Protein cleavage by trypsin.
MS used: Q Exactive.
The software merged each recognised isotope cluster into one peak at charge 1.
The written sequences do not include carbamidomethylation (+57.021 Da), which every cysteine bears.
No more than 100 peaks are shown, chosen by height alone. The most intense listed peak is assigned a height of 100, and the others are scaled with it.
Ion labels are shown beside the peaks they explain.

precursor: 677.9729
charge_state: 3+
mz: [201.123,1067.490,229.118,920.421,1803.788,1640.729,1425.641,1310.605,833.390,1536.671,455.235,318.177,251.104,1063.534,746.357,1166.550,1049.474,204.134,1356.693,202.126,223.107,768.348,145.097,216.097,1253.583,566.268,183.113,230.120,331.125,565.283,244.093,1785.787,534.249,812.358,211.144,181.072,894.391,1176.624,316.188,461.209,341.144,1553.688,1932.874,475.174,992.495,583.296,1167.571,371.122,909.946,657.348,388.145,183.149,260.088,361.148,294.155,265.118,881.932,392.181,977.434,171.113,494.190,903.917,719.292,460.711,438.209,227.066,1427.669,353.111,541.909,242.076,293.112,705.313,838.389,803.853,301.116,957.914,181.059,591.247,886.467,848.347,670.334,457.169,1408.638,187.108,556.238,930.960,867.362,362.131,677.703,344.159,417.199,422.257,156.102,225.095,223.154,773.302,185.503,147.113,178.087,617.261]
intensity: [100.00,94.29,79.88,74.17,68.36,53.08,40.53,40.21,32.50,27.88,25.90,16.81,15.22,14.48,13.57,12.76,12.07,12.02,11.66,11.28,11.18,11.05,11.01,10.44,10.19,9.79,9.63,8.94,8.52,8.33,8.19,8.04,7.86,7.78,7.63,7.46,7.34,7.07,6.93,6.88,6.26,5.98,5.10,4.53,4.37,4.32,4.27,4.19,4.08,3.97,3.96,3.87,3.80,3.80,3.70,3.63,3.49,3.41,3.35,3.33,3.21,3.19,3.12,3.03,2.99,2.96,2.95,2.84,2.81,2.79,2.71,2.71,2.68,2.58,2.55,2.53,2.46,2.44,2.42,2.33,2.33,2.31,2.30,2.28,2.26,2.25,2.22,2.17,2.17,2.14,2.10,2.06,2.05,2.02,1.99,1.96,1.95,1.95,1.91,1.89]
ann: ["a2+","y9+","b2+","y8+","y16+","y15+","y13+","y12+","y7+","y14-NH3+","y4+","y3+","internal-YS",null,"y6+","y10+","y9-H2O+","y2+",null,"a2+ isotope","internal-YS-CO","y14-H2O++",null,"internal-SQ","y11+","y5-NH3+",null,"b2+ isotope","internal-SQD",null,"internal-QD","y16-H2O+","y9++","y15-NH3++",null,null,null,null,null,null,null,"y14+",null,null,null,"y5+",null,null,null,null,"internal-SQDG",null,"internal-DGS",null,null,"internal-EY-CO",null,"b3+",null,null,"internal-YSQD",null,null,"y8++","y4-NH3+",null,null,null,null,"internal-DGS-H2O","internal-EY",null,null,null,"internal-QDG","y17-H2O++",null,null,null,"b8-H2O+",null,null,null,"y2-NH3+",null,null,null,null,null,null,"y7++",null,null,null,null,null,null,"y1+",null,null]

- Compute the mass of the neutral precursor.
  2030.897 Da; that is (m/z − 1.00728) times 3.

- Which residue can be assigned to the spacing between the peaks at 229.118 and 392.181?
  The difference is 163.063, which corresponds to tyrosine (Y), residue mass 163.063.

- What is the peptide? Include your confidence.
  VEYSQDGSVFSSYQHNGK - 99%

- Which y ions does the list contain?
  y1, y2, y3, y4, y5, y6, y7, y8, y9, y10, y11, y12, y13, y14, y15 and y16.

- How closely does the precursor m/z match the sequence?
  Calculated m/z: 677.9729; error: -0.1 ppm.

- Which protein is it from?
  F5/8 type C domain-containing protein (NEMVEDRAFT_v1g129973, A7SSH2), residues 463 to 480.